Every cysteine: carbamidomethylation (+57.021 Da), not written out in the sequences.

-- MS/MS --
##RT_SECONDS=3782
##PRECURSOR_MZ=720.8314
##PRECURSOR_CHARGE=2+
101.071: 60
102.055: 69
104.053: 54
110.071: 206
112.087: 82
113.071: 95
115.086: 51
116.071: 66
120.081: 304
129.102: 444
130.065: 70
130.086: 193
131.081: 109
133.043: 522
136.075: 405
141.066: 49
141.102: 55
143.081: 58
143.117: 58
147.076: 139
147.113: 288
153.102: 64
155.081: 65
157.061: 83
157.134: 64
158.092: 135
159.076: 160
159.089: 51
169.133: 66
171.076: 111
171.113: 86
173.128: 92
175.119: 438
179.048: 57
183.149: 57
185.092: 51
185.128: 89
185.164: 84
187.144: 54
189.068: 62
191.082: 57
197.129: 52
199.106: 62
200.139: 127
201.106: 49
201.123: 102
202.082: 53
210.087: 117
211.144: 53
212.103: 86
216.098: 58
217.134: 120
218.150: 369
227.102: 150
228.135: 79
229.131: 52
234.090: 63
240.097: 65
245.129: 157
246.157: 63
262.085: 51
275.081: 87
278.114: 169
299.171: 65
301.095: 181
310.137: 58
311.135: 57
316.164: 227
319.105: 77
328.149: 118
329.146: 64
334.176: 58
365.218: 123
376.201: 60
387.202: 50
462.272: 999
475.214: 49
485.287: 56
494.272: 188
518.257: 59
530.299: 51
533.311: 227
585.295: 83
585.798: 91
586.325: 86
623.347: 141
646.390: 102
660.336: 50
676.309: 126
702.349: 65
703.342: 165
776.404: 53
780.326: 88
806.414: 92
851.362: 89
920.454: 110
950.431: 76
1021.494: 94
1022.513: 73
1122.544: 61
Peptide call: ASCTTNCLAPFAK, probability 99%
Chemical formula: C60H97N17O20S2 | Calculated mass: 1439.6537 Da | Precursor error: -3.8 ppm | Peptide ends: one end was not made by the enzyme
Peak identities:
ion	m/z
y1+	147.11
y2+	218.15
y3+	365.22
y4+	462.27
y5+	533.31
y6+	646.39
y7+	806.41
y8+	920.45
y9+	1021.49
y10+	1122.54
b2+	159.08
b3+	319.11
y1-H2O+	129.10
y1-NH3+	130.09
y2-H2O+	200.14
y2-NH3+	201.12
y12-H2O++	676.31
b2-H2O+	141.07
b3-H2O+	301.10
a2+	131.08
int APF	316.16
int APFA	387.20
imm. F	120.08
imm. C(cam)	133.04

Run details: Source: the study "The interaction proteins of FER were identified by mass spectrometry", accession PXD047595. The sample originates from Arabidopsis thaliana. Bead-bound IP proteins denatured in GdmCl, filter-aided (10 kDa) trypsin digestion, C18 StageTip desalting; nano-LC C18 90 min gradient on Q Exactive Plus, top-20 DDA HCD. Enzyme used for proteolysis: trypsin. These are HCD spectra acquired on Q Exactive Plus.